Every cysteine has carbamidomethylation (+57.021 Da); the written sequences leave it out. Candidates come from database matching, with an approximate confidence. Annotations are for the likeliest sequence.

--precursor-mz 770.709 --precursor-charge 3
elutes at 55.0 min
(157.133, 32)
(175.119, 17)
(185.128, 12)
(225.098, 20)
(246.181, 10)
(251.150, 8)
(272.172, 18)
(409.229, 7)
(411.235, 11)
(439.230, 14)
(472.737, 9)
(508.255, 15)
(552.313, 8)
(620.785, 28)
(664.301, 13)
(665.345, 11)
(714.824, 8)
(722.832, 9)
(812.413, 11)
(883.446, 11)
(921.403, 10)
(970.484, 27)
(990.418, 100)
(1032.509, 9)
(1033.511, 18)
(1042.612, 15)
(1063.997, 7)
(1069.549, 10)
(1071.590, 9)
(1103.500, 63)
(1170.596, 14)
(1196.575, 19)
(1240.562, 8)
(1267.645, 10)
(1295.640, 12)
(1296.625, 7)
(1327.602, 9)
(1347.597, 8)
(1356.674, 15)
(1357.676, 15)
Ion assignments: y1 +R = 175.119, y2 +P = 272.172, y3 +H = 409.229, y5 +QQ = 665.345, y6 +F = 812.413, y7 +A = 883.446, y8 +S = 970.484, y9 +V = 1069.549, y10 +T = 1170.596, y11 +W = 1356.674, b2 +AI = 185.128, a2 = 157.133, y11 isotope = 1357.676
Top hit: AIEEGVSHMWTVSAFQQHPR
ID confidence: 99%
PTMs: none; Backbone bonds with an ion: 11 of 19; Taxon: Zalophus californianus; Neutral mass: 2309.105 Da

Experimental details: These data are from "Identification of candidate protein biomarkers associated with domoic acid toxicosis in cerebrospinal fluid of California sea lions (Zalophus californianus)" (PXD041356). Sample from Zalophus californianus. Recorded for this sample: material: cerebrospinal fluid; setting: stranded animals in rehabilitation, collected post-mortem. The sample was digested using trypsin. Mass spectrometer used: Orbitrap Fusion Lumos.